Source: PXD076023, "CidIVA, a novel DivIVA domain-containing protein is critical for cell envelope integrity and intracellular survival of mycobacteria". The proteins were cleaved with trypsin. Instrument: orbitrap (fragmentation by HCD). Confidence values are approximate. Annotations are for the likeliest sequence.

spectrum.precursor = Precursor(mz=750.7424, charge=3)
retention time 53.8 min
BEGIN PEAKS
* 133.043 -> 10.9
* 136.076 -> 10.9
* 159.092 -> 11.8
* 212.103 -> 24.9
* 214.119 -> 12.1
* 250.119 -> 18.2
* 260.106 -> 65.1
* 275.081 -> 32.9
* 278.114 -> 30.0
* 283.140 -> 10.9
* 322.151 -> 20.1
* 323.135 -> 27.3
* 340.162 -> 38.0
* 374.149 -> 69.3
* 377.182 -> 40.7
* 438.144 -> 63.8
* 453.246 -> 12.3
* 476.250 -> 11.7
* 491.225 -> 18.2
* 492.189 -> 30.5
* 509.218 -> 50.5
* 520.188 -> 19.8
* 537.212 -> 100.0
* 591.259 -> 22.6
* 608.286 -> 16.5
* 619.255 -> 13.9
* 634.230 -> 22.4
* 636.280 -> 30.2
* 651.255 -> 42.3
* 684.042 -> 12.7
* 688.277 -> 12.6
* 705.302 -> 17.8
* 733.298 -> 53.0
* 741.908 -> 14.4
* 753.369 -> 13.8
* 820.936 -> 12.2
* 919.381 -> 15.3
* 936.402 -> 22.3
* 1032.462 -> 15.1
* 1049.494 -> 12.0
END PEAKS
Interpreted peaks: y21³⁺ at 684.042, y14²⁺ at 741.908, y16²⁺ at 820.936
Proposed peptide: SIPAGALGTPEDIGHLAAFLATK
Estimated probability: 60%
Precursor neutral mass: 2249.205 Da